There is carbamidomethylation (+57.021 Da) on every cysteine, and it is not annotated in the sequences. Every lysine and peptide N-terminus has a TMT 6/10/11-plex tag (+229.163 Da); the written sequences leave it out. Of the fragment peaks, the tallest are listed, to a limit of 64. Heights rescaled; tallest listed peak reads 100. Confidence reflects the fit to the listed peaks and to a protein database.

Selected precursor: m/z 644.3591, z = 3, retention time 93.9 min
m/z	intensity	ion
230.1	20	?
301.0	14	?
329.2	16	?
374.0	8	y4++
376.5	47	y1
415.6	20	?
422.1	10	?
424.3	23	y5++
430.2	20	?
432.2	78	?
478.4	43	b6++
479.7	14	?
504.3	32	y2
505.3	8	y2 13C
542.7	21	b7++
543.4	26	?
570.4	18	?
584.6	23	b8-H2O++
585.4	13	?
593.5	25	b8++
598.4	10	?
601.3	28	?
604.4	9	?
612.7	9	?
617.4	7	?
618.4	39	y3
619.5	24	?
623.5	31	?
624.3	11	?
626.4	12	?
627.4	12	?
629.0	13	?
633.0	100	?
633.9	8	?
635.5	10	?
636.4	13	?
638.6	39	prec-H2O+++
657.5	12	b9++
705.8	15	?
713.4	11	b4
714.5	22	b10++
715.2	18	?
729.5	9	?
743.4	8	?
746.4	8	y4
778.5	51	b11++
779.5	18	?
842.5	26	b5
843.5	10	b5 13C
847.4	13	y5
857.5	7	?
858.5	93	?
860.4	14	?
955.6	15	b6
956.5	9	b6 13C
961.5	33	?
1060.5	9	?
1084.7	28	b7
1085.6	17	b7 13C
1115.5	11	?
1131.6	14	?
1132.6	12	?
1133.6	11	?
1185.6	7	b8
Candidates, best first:
#1 NLQQELETQNQK 99%
Mods: only the fixed ones | Molecular formula: C76[13C]8H141N21[15N]2O28 | Monoisotopic mass: 1930.0525 Da | Protein match: Kinesin-like protein KIF23 (KIF23, Q02241) | Protein's organism: Homo sapiens | Measured neutral mass: 1930.055 Da | Order taken from the database: N1-Q4

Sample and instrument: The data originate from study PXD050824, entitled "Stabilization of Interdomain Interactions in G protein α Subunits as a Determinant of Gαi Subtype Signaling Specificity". This sample is of Homo sapiens origin. Proximity-labeling proteomics compared the interaction partners of the closely related G protein subunits Gαi1 and Gαi2 to explain why Gαi1 engages targets such as PDZ-RhoGEF more strongly. Labeled proteins were digested on bead, multiplexed with TMT 11-plex and fractionated, so each run mixes all conditions. enzyme=trypsin. Instrument: Orbitrap Fusion (fragmentation by CID). Fragment tolerance: 0.5 m/z.